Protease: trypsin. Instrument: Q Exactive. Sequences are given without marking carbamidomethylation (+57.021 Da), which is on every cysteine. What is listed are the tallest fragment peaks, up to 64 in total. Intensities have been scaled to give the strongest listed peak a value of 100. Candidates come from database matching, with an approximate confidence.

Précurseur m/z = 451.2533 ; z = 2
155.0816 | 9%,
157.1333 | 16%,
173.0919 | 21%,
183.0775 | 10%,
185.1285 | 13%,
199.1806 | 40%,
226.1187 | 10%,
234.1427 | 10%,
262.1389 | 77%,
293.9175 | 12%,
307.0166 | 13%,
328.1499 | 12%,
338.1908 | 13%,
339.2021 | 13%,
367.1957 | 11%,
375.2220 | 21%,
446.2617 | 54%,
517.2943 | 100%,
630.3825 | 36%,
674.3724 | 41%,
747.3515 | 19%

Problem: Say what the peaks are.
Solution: y2 +DK (262.1389); y3 +I (375.2220); y4 +A (446.2617); y5 +A (517.2943); y6 +L (630.3825); b2-H2O (183.0775); b4-H2O (367.1957); a2 (173.0919); int(AL-CO) (157.1333); int(AL) (185.1285)

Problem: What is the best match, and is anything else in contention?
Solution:
  EAALAAIDK	0.99

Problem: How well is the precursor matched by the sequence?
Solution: Calc. m/z 451.2531, error +0.4 ppm.

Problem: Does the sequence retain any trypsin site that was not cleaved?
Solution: Missed sites: 0.